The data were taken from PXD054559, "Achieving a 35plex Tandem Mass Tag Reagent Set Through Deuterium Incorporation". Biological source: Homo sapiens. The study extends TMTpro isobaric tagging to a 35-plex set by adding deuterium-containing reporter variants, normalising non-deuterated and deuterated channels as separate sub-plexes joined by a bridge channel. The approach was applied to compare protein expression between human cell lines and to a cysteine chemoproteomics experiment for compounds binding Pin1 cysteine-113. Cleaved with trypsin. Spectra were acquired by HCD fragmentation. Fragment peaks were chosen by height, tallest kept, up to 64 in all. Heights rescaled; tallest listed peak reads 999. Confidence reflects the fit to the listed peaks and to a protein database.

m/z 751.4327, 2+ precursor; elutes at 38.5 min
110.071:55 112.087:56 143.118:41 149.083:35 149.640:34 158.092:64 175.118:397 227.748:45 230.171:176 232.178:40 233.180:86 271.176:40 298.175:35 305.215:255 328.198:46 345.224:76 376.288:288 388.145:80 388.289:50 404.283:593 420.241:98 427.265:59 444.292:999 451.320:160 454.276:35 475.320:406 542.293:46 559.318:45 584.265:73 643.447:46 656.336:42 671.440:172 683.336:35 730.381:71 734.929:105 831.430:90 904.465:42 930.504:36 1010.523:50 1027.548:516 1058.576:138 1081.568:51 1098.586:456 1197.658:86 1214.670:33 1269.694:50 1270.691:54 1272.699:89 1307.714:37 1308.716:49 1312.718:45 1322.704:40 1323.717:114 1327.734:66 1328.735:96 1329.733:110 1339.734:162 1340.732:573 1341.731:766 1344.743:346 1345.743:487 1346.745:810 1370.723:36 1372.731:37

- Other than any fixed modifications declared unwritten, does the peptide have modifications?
  Yes, it is modified: a TMTpro tag on the N-terminus.

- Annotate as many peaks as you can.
  - 175.118: y1+
- 345.224: y3+
- 444.292: y4+
- 559.318: y5+
- 730.381: y7+
- 831.430: y8+
- 930.504: y9+
- 1027.548: y10+
- 1098.586: y11+
- 404.283: b1+
- 475.320: b2+
- 671.440: b4+
- 1058.576: b8+
- 1214.670: b10+
- 158.092: y1-NH3+
- 271.176: y2-NH3+
- 328.198: y3-NH3+
- 427.265: y4-NH3+
- 542.293: y5-NH3+
- 656.336: y6-NH3+
- 1010.523: y10-NH3+
- 1081.568: y11-NH3+
- 376.288: a1+
- 643.447: a4+
- 298.175: internal PVT
- 388.145: internal TGND
- 584.265: internal PVTGND
- 112.087: R-NH3 immonium
- 305.215: intact tag

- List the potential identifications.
  (tmtpro)-VAPVTGNDVGIR, confident